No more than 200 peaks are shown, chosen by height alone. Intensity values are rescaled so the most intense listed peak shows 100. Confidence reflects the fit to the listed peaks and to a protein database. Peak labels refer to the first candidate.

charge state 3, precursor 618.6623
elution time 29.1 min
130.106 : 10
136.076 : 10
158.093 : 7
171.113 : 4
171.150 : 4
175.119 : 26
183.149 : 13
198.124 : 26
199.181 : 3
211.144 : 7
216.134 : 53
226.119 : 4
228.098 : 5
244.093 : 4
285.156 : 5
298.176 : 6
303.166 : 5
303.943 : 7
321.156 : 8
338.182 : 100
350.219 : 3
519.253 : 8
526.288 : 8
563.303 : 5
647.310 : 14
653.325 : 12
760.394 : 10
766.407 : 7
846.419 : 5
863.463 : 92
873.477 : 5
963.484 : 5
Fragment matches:
175.12 y1+ +R
519.25 y4+ +QSE
647.31 y5+ +Q
760.39 y6+ +L
873.48 y7+ +L
350.22 b3+ +IVH
158.09 y1-NH3+
963.48 b9-H2O+
Leading candidate: IVHQESTSVLLQQSER
Estimated confidence: fairly confident
Also possible: none in contention
Mods: none
Molecular formula: C78H132N24O28
Calculated monoisotopic mass: 1852.9643 Da
Precursor error: +0.4 ppm
Cleavages seen: 6 of 15
Measured neutral mass: 1852.965 Da
Residues the ladder does not order: I1-H3, Q4-V9, Q13-E15

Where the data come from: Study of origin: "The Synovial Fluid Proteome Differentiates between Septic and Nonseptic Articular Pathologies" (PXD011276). The sample analysed here came from Equus caballus. Experimental condition: material: synovial fluid; health: osteochondrosis; extract: ProteoMiner low-abundance protein enrichment, on-bead tryptic digest. Proteins were proteolysed with trypsin. Instrument: Q Exactive.